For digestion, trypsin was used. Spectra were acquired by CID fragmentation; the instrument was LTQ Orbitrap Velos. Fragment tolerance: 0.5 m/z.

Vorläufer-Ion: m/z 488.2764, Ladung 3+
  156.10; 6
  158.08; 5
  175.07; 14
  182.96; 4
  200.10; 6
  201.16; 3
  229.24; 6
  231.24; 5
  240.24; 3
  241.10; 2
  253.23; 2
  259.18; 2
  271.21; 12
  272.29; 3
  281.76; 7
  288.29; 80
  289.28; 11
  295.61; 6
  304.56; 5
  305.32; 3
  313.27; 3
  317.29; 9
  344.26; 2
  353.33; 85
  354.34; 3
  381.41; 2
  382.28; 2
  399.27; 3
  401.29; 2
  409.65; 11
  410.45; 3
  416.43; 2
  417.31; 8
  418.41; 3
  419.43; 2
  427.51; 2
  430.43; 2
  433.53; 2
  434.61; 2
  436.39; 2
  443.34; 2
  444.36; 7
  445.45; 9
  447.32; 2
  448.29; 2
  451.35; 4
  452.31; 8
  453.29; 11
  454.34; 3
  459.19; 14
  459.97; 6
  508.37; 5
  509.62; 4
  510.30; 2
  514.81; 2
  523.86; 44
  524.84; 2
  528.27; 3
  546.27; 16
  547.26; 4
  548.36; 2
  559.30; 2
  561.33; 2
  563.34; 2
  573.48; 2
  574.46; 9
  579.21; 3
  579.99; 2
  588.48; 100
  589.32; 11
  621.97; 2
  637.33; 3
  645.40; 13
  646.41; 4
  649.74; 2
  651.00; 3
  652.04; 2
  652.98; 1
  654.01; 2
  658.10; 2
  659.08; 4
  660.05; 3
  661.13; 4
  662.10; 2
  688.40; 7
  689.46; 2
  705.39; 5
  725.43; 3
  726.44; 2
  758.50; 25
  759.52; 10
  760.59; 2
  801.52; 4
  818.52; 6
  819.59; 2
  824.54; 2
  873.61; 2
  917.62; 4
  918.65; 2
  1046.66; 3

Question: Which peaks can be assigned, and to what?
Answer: {"588.48": "b7 2+", "353.33": "b3 2+", "288.29": "y2", "523.86": "b6 2+", "758.50": "y6", "546.27": "y4", "459.19": "b5 2+", "175.07": "y1", "645.40": "y5", "271.21": "y2-NH3", "409.65": "b4 2+", "759.52": "y6 13C", "417.31": "y3", "688.40": "b3-NH3", "818.52": "b4", "705.39": "b3", "231.24": "b1 2+", "917.62": "b5", "547.26": "y4 13C", "646.41": "y5 13C", "399.27": "y3-H2O", "1046.66": "b6", "418.41": "y3 13C", "819.59": "b4 13C", "689.46": "b3-NH3 13C", "918.65": "b5 13C"}

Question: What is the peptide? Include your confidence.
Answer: (+304.21)-REDLVEEIR (0.99)